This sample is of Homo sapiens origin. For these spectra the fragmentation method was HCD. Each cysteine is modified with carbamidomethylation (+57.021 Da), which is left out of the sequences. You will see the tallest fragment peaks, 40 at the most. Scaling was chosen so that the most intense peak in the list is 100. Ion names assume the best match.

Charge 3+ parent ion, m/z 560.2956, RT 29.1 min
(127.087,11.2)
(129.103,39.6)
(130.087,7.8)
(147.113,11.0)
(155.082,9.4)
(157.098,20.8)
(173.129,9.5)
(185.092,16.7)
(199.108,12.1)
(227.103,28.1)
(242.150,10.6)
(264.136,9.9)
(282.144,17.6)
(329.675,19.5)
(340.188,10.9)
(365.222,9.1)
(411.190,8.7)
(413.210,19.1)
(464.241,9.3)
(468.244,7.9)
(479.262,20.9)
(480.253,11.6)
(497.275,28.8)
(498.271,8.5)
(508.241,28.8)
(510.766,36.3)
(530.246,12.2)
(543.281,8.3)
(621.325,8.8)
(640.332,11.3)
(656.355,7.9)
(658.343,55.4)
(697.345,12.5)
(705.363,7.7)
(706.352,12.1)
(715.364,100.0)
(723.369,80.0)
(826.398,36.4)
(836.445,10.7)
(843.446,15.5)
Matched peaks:
127.087  internal-GP-CO
129.103  y1-H2O
130.087  y1-NH3
147.113  y1
155.082  internal-GP
157.098  b3²⁺
185.092  internal-SP
199.108  b2-NH3
227.103  internal-PE
242.150  internal-LQ
264.136  internal-SPP-H2O
282.144  internal-SPP
329.675  y6²⁺
340.188  internal-PEL
411.190  internal-PSPE
413.210  y8-H2O²⁺
464.241  y4
468.244  internal-PELQ
479.262  b5-H2O
497.275  b5
508.241  internal-PPSPE
543.281  y10²⁺
621.325  internal-PPSPEL
640.332  y6-H2O
658.343  y6
705.363  b7-H2O
715.364  y7
723.369  b7
826.398  y8-NH3
Call: KSPPSPELQGPPSTEK
ID confidence: confident
Elemental formula: C73H119N19O26 | Calculated mass: 1677.8574 Da | Share of listed intensity explained: 82% | Organism: Homo sapiens | Residues the ladder does not order: K1-P3, P4-S5, L8-Q9, S13-E15